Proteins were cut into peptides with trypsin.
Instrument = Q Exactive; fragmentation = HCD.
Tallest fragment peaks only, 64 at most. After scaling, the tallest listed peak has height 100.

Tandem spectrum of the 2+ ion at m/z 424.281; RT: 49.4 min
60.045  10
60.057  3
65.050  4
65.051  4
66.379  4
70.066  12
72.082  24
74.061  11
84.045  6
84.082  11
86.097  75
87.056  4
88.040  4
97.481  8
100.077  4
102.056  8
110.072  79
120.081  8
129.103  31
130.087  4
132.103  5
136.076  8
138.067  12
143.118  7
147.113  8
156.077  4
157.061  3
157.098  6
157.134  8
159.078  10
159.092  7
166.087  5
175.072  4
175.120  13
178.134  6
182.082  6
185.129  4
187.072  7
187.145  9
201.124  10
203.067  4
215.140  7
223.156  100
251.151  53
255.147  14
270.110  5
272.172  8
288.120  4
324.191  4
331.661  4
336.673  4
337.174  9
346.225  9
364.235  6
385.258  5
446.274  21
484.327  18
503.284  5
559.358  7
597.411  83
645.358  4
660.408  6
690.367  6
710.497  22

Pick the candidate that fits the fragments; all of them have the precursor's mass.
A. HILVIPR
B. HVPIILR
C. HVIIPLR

Answer: A, HILVIPR.

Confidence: near certain
Peak labels: 70.07 immonium P, 72.08 immonium V, 86.10 immonium L/I, 110.07 immonium H, 175.12 y1, 223.16 a2, 251.15 b2, 255.15 y2-NH3, 272.17 y2, 346.23 b3-H2O, 364.24 b3, 385.26 y3, 484.33 y4, 597.41 y5, 710.50 y6